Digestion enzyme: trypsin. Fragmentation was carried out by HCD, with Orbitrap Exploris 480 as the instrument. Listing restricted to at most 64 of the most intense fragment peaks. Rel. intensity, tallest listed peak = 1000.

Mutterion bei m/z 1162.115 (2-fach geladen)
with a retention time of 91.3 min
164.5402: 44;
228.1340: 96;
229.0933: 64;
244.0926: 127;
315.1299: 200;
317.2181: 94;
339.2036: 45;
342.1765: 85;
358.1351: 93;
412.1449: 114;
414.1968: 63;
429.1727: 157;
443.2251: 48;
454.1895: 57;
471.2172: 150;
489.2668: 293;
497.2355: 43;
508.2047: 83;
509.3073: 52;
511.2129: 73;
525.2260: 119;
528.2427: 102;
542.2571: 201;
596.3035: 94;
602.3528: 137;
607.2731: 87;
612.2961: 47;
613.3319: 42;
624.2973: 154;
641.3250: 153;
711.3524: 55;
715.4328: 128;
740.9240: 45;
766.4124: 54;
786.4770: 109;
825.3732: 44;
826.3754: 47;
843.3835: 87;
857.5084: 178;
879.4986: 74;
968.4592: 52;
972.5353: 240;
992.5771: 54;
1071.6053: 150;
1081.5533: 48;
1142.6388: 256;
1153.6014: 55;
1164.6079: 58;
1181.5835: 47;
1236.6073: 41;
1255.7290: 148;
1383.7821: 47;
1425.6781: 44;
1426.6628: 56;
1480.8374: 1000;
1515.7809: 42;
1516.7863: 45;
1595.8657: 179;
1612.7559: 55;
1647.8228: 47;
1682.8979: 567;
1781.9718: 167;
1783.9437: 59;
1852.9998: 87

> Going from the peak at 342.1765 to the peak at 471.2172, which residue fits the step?
The gap equals 129.0407 and corresponds to glutamate (E), which has a residue mass of 129.0426.

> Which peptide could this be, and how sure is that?
LNNEAVSDPQLAVDAALIGDGLK (confidence 99%)

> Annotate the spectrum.
317.2181  y(3) +GLK
489.2668  y(5) +GD
602.3528  y(6) +I
715.4328  y(7) +L
786.4770  y(8) +A
857.5084  y(9) +A
972.5353  y(10) +D
1071.6053  y(11) +V
1142.6388  y(12) +A
1255.7290  y(13) +L
1383.7821  y(14) +Q
1480.8374  y(15) +P
740.9240  y(15)++
1595.8657  y(16) +D
1682.8979  y(17) +S
1781.9718  y(18) +V
1852.9998  y(19) +A
228.1340  b(2) +LN
342.1765  b(3) +N
471.2172  b(4) +E
542.2571  b(5) +A
641.3250  b(6) +V
843.3835  b(8) +SD
1181.5835  b(11) +PQL
454.1895  b(4)-NH3
525.2260  b(5)-NH3
624.2973  b(6)-NH3
825.3732  b(8)-H2O
443.2251  a(4)
613.3319  a(6)
1153.6014  precursor-NH3++
229.0933  int(NN)
244.0926  int(NE)
315.1299  int(NEA)
339.2036  int(PQL)
358.1351  int(NNE)
414.1968  int(NEAV)
429.1727  int(NNEA)
509.3073  int(PQLAV)

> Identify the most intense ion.
It is y(15) at m/z 1480.8374: the last 15 residues (PQLAVDAALIGDGLK), charge 1+.

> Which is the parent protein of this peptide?
Tyrosine--tRNA ligase (tyrS, A1B3B3), residues 378 to 400.

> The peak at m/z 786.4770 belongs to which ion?
m/z 786.4770 = y(8); the last 8 residues (ALIGDGLK), charge 1+.